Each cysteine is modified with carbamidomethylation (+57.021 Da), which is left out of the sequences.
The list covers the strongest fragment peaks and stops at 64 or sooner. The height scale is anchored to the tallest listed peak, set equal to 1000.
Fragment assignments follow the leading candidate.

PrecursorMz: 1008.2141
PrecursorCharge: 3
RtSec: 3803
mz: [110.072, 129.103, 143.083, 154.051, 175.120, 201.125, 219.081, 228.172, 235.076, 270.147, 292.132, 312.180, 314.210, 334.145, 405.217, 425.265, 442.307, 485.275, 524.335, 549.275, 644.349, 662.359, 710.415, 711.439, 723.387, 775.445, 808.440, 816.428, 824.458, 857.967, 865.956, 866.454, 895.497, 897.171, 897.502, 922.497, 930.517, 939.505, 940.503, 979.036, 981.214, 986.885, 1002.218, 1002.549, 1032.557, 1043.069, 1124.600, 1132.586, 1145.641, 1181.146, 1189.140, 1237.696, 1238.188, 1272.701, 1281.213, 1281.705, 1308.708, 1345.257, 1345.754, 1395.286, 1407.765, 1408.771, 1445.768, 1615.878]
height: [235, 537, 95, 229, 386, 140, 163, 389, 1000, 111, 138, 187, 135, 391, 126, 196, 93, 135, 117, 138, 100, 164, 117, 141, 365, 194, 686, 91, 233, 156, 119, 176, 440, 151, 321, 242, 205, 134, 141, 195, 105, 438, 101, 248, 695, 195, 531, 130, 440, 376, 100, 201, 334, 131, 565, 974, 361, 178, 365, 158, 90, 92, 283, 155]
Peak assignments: 175.120 y1; 312.180 y2; 425.265 y3; 524.335 y4; 710.415 y5; 824.458 y6; 895.497 y7; 1032.557 y8; 1145.641 y9; 1308.708 y10; 1445.768 y11; 723.387 y11 2+; 1615.878 y13; 808.440 y13 2+; 865.956 y14 2+; 922.497 y15 2+; 979.036 y16 2+; 1043.069 y17 2+; 1124.600 y18 2+; 1181.146 y19 2+; 1237.696 y20 2+; 1281.213 y21 2+; 1345.257 y22 2+; 897.171 y22 3+; 235.076 b2; 334.145 b3; 549.275 b5; 662.359 b6; 775.445 b7; 1407.765 b12; 857.967 b15 2+; 939.505 b16 2+; 270.147 b3-CH4SO; 485.275 b5-CH4SO; 644.349 b6-H2O; 986.885 p-CH4SO 3+; 1002.218 p-H2O 3+; 1002.549 p-NH3 3+; 201.125 SL internal; 228.172 VK internal; 292.132 YQ internal; 314.210 SLL internal; 405.217 LYQ internal; 442.307 KSLL internal; 110.072 H immonium; 866.454 y14 2+ isotope; 897.502 y22 3+ isotope; 1238.188 y20 2+ isotope; 1281.705 y21 2+ isotope; 1345.754 y22 2+ isotope; 1408.771 b12 isotope
Best hit: SM[+15.9949]VKSLLYQILDGIHYLHANWVLHR (prob. 0.99)
Modifications: oxidation on M2
Mass error: +6.4 ppm
Share of listed intensity explained: 87%
Organism: Homo sapiens
Precursor neutral mass: 3021.620 Da

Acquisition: Species of origin: Homo sapiens. The enzyme used for digestion was trypsin. Fragmentation | HCD.